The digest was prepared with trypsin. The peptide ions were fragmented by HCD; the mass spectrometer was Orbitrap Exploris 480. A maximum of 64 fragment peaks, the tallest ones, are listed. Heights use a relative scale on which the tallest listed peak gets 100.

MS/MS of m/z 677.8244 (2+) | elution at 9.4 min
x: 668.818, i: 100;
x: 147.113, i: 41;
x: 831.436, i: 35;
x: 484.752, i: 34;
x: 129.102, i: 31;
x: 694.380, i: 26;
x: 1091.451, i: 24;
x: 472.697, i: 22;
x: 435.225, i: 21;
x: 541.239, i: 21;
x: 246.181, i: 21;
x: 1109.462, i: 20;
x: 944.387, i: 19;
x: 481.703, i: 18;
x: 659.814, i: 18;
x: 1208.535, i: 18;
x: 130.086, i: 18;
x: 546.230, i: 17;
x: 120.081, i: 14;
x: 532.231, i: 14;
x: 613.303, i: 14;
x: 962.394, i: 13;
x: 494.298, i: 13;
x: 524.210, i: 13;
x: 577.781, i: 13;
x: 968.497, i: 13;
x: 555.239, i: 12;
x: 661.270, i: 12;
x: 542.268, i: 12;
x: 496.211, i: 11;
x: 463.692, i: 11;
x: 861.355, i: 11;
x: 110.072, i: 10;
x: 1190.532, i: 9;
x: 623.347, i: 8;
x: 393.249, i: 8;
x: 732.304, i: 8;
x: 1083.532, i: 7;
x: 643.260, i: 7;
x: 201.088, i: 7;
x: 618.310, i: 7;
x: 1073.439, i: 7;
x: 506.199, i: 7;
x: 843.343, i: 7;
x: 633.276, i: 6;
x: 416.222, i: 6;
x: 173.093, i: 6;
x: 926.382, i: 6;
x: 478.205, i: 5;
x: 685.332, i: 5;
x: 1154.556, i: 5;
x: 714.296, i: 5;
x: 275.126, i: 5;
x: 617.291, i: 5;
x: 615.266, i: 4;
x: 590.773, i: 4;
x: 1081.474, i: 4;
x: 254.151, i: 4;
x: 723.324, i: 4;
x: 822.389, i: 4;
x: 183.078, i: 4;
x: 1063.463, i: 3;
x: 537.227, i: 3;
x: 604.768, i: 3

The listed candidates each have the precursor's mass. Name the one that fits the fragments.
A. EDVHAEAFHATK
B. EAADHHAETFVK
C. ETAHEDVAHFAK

It is B, EAADHHAETFVK.

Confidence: 99%
Assignments:
* 110.072 = Imm-H
* 120.081 = Imm-F
* 129.102 = y1-H2O+
* 130.086 = y1-NH3+
* 147.113 = y1+
* 173.093 = a2+
* 183.078 = b2-H2O+
* 201.088 = b2+
* 246.181 = y2+
* 275.126 = HH internal
* 393.249 = y3+
* 416.222 = y7++
* 472.697 = b9-H2O++
* 481.703 = b9++
* 484.752 = y8++
* 494.298 = y4+
* 506.199 = b5-H2O+
* 524.210 = b5+
* 542.268 = y9++
* 546.230 = b10-H2O++
* 555.239 = b10++
* 577.781 = y10++
* 604.768 = b11++
* 613.303 = y11++
* 623.347 = y5+
* 633.276 = a6+
* 643.260 = b6-H2O+
* 661.270 = b6+
* 668.818 = precursor-H2O++
* 694.380 = y6+
* 714.296 = b7-H2O+
* 732.304 = b7+
* 831.436 = y7+
* 843.343 = b8-H2O+
* 861.355 = b8+
* 944.387 = b9-H2O+
* 962.394 = b9+
* 968.497 = y8+
* 1081.474 = a10+
* 1083.532 = y9+
* 1091.451 = b10-H2O+
* 1109.462 = b10+
* 1154.556 = y10+
* 1190.532 = b11-H2O+
* 1208.535 = b11+